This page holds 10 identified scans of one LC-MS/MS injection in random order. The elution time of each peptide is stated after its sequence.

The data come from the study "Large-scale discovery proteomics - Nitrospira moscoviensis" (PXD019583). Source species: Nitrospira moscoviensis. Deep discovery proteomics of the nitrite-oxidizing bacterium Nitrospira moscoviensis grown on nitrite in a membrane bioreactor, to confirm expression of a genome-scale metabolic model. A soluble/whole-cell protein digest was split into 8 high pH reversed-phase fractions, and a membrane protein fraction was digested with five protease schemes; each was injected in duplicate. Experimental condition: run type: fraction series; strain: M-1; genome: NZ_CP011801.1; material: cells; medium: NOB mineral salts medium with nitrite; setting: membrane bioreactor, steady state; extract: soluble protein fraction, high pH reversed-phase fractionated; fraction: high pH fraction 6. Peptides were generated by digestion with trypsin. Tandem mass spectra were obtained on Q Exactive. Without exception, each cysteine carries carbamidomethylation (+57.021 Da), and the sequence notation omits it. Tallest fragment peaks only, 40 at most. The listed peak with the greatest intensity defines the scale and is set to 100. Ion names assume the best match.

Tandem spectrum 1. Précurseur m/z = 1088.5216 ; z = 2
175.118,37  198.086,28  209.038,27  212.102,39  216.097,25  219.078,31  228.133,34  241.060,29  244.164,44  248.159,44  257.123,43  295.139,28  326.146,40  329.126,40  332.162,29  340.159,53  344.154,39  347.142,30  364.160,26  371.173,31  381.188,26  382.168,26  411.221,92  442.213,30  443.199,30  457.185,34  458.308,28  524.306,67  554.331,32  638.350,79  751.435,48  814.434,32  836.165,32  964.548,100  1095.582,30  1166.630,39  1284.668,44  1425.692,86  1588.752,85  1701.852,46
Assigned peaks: [(248.159, "y2 +TK"), (411.221, "y3 +Y"), (524.306, "y4 +I"), (638.350, "y5 +N"), (751.435, "y6 +I"), (964.548, "y9 +GGV"), (1095.582, "y10 +M"), (1166.630, "y11 +A"), (1425.692, "y14 +GSD"), (1588.752, "y15 +Y"), (1701.852, "y16 +L"), (257.123, "b3 +GAQ"), (344.154, "b4 +S"), (326.146, "b4-H2O"), (457.185, "b5-H2O"), (198.086, "QS-H2O internal"), (216.097, "QS internal"), (219.078, "SM internal"), (228.133, "IN internal"), (332.162, "SML internal")]
Possible sequences:
1. GAQSMLYGSDAMGGVINIYTK, probability 0.99
Retention time: 88.4 min

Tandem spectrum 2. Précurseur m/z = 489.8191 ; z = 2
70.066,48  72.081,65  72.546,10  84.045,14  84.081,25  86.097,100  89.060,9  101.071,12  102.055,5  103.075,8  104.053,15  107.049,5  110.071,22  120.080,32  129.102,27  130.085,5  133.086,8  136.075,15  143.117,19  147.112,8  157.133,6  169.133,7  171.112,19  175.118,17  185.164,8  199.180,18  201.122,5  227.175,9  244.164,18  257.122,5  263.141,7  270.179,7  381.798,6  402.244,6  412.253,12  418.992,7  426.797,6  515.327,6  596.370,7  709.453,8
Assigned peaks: [(147.112, "y1 +K"), (244.164, "y2 +P"), (412.253, "y4 +PA"), (596.370, "y6 +AL"), (709.453, "y7 +I"), (171.112, "b2 +GL"), (270.179, "b3 +V"), (129.102, "y1-H2O"), (130.085, "y1-NH3"), (143.117, "a2"), (70.066, "immonium P"), (72.081, "immonium V"), (84.081, "immonium K-NH3"), (86.097, "immonium L/I")]
Possible sequences:
1. GLVIALPAPK, probability 0.99
Retention time: 58.7 min

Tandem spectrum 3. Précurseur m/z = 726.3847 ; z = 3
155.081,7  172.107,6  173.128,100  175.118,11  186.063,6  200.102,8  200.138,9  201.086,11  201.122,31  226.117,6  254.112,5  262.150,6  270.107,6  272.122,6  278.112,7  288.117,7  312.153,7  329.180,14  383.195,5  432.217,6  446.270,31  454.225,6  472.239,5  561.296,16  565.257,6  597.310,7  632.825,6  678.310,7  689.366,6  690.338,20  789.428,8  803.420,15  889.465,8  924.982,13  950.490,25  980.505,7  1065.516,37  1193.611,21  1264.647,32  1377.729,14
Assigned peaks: [(175.118, "y1 +R"), (262.150, "y2 +S"), (446.270, "y4 +AL"), (561.296, "y5 +D"), (690.338, "y6 +E"), (803.420, "y7 +L"), (950.490, "y8 +F"), (1065.516, "y9 +D"), (1193.611, "y10 +K"), (597.310, "y10²⁺"), (1264.647, "y11 +A"), (632.825, "y11²⁺"), (1377.729, "y12 +L"), (689.366, "y12²⁺"), (789.428, "y14²⁺ +SL"), (889.465, "y16²⁺ +AE"), (924.982, "y17²⁺ +A"), (201.122, "b2 +SL"), (329.180, "b3 +Q"), (980.505, "y18-NH3²⁺"), (312.153, "b3-NH3"), (383.195, "b4-NH3"), (454.225, "b5-NH3"), (173.128, "a2"), (172.107, "QA-CO internal"), (200.102, "QA internal"), (200.138, "AK internal"), (201.086, "AE internal"), (254.112, "AAE-H2O internal"), (270.107, "AES-H2O internal"), (272.122, "AAE internal"), (288.117, "AES internal")]
Possible sequences:
1. SLQAAESLLAKDFLEDALSR, probability 0.99
Retention time: 101.8 min

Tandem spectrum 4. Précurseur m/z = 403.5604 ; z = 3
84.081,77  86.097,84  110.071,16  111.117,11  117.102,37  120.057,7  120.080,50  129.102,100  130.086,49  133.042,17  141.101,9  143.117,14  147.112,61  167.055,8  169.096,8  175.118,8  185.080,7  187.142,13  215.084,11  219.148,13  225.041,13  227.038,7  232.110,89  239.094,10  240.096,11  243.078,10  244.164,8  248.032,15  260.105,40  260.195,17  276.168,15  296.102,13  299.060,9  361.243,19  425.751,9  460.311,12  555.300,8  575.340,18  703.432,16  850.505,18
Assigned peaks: [(147.112, "y1 +K"), (260.195, "y2 +I"), (361.243, "y3 +T"), (460.311, "y4 +V"), (575.340, "y5 +D"), (703.432, "y6 +K"), (850.505, "y7 +F"), (425.751, "y7²⁺"), (555.300, "y9²⁺ +CV"), (260.105, "b2 +VC"), (129.102, "y1-H2O"), (130.086, "y1-NH3"), (232.110, "a2"), (276.168, "FK internal"), (84.081, "immonium K-NH3"), (86.097, "immonium L/I"), (120.080, "immonium F"), (133.042, "immonium C(cam)")]
Possible sequences:
1. VCVFKDVTIK, probability 0.99
Retention time: 42.2 min

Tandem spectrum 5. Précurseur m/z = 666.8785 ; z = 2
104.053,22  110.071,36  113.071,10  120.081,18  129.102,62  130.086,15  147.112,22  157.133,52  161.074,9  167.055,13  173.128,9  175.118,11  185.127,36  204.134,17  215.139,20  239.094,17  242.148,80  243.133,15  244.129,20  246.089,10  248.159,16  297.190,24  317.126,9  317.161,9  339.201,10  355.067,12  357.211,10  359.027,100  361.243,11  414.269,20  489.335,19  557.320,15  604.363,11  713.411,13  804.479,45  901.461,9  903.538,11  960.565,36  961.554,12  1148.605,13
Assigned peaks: [(147.112, "y1 +K"), (248.159, "y2 +T"), (361.243, "y3 +L"), (489.335, "y4 +K"), (604.363, "y5 +D"), (804.479, "y7 +SI"), (903.538, "y8 +V"), (960.565, "y9 +G"), (185.127, "b2 +LA"), (242.148, "b3 +G"), (129.102, "y1-H2O"), (130.086, "y1-NH3"), (157.133, "a2"), (215.139, "LT internal"), (244.129, "DK internal"), (246.089, "GMG internal"), (317.126, "AGMG internal"), (357.211, "IDK internal"), (104.053, "immonium M")]
Possible sequences:
1. LAGMGVSIDKLTK, probability 0.99
Retention time: 51.1 min

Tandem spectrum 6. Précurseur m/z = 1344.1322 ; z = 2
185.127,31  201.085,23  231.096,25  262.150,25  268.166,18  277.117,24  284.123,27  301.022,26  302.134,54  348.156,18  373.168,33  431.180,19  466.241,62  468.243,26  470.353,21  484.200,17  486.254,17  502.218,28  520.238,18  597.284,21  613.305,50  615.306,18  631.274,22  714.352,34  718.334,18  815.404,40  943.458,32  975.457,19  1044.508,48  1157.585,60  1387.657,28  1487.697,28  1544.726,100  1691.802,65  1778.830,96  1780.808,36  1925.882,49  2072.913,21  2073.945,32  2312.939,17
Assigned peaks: [(262.150, "y2 +SR"), (466.241, "y4 +GF"), (613.305, "y5 +F"), (714.352, "y6 +T"), (815.404, "y7 +T"), (943.458, "y8 +Q"), (1044.508, "y9 +T"), (1157.585, "y10 +L"), (1487.697, "y13 +TND"), (1544.726, "y14 +G"), (1691.802, "y15 +F"), (1778.830, "y16 +S"), (1925.882, "y17 +F"), (185.127, "b2 +IA"), (486.254, "b5 +TEA"), (268.166, "b3-H2O"), (468.243, "b5-H2O"), (597.284, "b6-H2O"), (201.085, "EA internal"), (231.096, "TE internal"), (277.117, "EF internal"), (284.123, "ATE-H2O internal"), (302.134, "ATE internal"), (348.156, "AEF internal"), (373.168, "ATEA internal")]
Possible sequences:
1. IATEAEFFSFGTNDLTQTTFGFSR, probability 0.99
Retention time: 103.0 min

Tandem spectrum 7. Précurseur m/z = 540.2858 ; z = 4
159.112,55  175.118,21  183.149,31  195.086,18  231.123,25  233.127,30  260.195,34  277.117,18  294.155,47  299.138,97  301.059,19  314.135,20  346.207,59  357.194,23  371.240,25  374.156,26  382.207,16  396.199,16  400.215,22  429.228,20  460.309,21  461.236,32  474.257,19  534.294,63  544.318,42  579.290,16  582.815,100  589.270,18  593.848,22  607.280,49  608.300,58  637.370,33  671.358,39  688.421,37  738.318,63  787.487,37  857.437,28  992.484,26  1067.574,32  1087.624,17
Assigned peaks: [(260.195, "y2 +LK"), (460.309, "y4 +TV"), (688.421, "y6 +EV"), (787.487, "y7 +V"), (1087.624, "y10 +GDK"), (544.318, "y10²⁺"), (593.848, "y11²⁺ +V"), (637.370, "y12²⁺ +S"), (294.155, "b3 +VGH"), (607.280, "b6 +PSE"), (738.318, "b7 +M"), (589.270, "b6-H2O"), (314.135, "PSE internal"), (400.215, "VGDK internal")]
Possible sequences:
1. VGHPSEMFSVGDKVEVTVLK, probability 0.99
Retention time: 66.1 min

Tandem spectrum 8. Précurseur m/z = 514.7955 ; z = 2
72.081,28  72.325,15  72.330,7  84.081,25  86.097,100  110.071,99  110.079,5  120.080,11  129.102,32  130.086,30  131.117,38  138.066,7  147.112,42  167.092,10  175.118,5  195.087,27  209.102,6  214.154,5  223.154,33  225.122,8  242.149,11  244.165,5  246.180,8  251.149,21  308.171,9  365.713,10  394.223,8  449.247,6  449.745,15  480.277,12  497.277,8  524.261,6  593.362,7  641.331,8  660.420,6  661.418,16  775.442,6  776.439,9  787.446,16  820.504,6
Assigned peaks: [(147.112, "y1 +K"), (246.180, "y2 +V"), (480.277, "y4 +SF"), (593.362, "y5 +I"), (365.713, "y6²⁺ +H"), (787.446, "y7 +G"), (394.223, "y7²⁺"), (242.149, "b2 +LQ"), (129.102, "y1-H2O"), (130.086, "y1-NH3"), (449.247, "y8-H2O²⁺"), (449.745, "y8-NH3²⁺"), (225.122, "b2-NH3"), (214.154, "a2"), (167.092, "GH-CO internal"), (195.087, "GH internal"), (223.154, "HI-CO internal"), (251.149, "HI internal"), (308.171, "GHI internal"), (72.081, "immonium V"), (84.081, "immonium K-NH3"), (86.097, "immonium L/I"), (110.071, "immonium H"), (120.080, "immonium F")]
Possible sequences:
1. LQGHISFVK, probability 0.99
Retention time: 27.1 min

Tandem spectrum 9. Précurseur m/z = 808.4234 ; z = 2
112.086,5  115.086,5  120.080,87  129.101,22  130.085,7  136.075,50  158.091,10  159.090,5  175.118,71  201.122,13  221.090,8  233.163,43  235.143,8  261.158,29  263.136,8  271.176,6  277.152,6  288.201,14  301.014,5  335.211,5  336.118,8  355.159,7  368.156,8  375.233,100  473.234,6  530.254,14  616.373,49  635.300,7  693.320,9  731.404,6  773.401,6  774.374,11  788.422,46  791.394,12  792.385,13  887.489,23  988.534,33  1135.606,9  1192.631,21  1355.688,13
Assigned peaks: [(175.118, "y1 +R"), (288.201, "y2 +I"), (616.373, "y6"), (731.404, "y7 +D"), (788.422, "y8 +G"), (887.489, "y9 +V"), (988.534, "y10 +T"), (1135.606, "y11 +F"), (1192.631, "y12 +G"), (1355.688, "y13 +Y"), (261.158, "b2 +FL"), (158.091, "y1-NH3"), (271.176, "y2-NH3"), (233.163, "a2"), (201.122, "TV internal"), (221.090, "YG internal"), (277.152, "LY internal"), (368.156, "YGF internal"), (112.086, "immonium R-NH3"), (120.080, "immonium F"), (136.075, "immonium Y")]
Possible sequences:
1. FLYGFTVGDGTVAIR, probability 0.99
Retention time: 87.3 min

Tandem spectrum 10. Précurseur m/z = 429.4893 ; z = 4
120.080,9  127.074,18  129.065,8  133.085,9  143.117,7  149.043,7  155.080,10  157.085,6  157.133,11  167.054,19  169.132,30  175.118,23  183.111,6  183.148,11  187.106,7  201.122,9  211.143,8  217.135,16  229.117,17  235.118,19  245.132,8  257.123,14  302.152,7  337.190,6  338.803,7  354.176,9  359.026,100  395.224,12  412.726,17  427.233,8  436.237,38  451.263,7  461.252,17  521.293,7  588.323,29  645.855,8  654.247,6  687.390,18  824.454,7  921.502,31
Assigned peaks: [(175.118, "y1 +R"), (451.263, "y3 +YL"), (588.323, "y4 +H"), (687.390, "y5 +V"), (824.454, "y6 +H"), (412.726, "y6²⁺"), (921.502, "y7 +P"), (461.252, "y7²⁺"), (645.855, "y11²⁺"), (229.117, "b2 +LD"), (201.122, "a2"), (257.123, "GAQ internal"), (354.176, "PGAQ internal")]
Possible sequences:
1. LDVPGAQLPHVHYLR, probability 0.99
Retention time: 57.2 min